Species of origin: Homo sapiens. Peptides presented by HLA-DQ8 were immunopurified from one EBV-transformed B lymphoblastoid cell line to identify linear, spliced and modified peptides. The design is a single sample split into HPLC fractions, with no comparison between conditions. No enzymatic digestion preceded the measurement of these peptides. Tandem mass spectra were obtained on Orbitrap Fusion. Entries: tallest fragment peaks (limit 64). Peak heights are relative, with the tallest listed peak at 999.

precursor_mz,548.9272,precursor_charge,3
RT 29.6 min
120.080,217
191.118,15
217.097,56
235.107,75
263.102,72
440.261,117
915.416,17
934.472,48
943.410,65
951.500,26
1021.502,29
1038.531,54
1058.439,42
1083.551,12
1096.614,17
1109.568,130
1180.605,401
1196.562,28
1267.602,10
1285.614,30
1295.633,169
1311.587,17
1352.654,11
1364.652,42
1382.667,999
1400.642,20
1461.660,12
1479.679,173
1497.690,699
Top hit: FDSDAASPREEPRAP
Confidence: 0.99
Modified residues: none
Calculated mass: 1643.7540 Da
Share of listed intensity explained: 90%
Cleavages seen: 8 of 14
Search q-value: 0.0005
Organism: Homo sapiens
Observed mass: 1643.760 Da
Labelled peaks: 120.080 (Imm-F); 235.107 (a2); 263.102 (b2); 440.261 (y4); 934.472 (y8-NH3); 951.500 (y8); 1021.502 (y9-NH3); 1038.531 (y9); 1109.568 (y10); 1180.605 (y11); 1295.633 (y12); 1364.652 (y13-H2O); 1382.667 (y13); 1479.679 (y14-H2O); 1497.690 (y14)